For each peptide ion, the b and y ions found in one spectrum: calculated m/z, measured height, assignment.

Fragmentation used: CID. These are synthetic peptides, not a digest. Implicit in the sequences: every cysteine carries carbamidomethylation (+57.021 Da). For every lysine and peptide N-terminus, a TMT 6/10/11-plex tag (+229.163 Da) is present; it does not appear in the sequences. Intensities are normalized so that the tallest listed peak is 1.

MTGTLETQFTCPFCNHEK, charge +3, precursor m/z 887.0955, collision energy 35
* 1160.57/1.00 (y7)
* 580.79/0.78 (y7 2+)
* 862.45/0.66 (b6)
* 376.28/0.48 (y1)
* 733.41/0.41 (b5)
* 1091.56/0.41 (b8)
* 1142.51/0.37 (b17 2+)
* 642.38/0.36 (y3)
* 756.42/0.36 (y4)
* 620.33/0.34 (b4)
* 784.86/0.33 (y10 2+)
* 505.32/0.32 (y2)
* 963.50/0.27 (b7)
* 899.42/0.24 (y12 2+)
* 1320.60/0.24 (y8)
* 1499.71/0.23 (b11)
* 660.80/0.22 (y8 2+)
* 916.45/0.22 (y5)
* 1063.52/0.21 (y6)
* 711.33/0.19 (y9 2+)
* 1238.63/0.19 (b9)
* 1339.68/0.19 (b10)
* 458.73/0.15 (y5 2+)
* 1421.65/0.14 (y9)
* 1099.51/0.12 (y16 2+)
* 519.28/0.10 (b3)
* 1077.98/0.10 (b16 2+)
* 532.26/0.09 (y6 2+)
* 848.89/0.09 (y11 2+)
* 1150.04/0.09 (y17 2+)
* 361.21/0.07 (b1)
* 462.26/0.07 (b2)
* 1568.72/0.06 (y10)
* 321.69/0.05 (y3 2+)
* 1020.48/0.05 (y14 2+)
* 1071.00/0.05 (y15 2+)
* 378.71/0.04 (y4 2+)
* 1743.83/0.03 (b13)
* 1797.82/0.02 (y12)
* 1596.76/0.01 (b12)
* 1903.86/0.01 (b14)

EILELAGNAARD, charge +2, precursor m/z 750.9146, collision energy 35
* 684.40/1.00 (b11 2+)
* 714.42/0.53 (b4)
* 674.32/0.34 (y7)
* 787.41/0.33 (y8)
* 1029.53/0.32 (y10)
* 827.51/0.29 (b5)
* 916.45/0.25 (y9)
* 898.54/0.24 (b6)
* 1142.62/0.24 (y11)
* 585.38/0.23 (b3)
* 603.28/0.23 (y6)
* 472.30/0.21 (b2)
* 359.21/0.20 (b1)
* 1140.65/0.09 (b9)
* 955.57/0.08 (b7)
* 1069.61/0.08 (b8)
* 1211.68/0.07 (b10)
* 546.26/0.06 (y5)
* 571.81/0.06 (y11 2+)
* 432.22/0.03 (y4)
* 394.21/0.02 (y8 2+)
* 458.73/0.02 (y9 2+)
* 515.27/0.02 (y10 2+)
* 290.15/0.01 (y2)
* 361.18/0.01 (y3)

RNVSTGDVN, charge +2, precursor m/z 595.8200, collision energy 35
* 480.26/1.00 (b7 2+)
* 529.79/0.16 (b8 2+)
* 959.51/0.02 (b7)
* 500.31/0.01 (b2)
* 1058.58/0.01 (b8)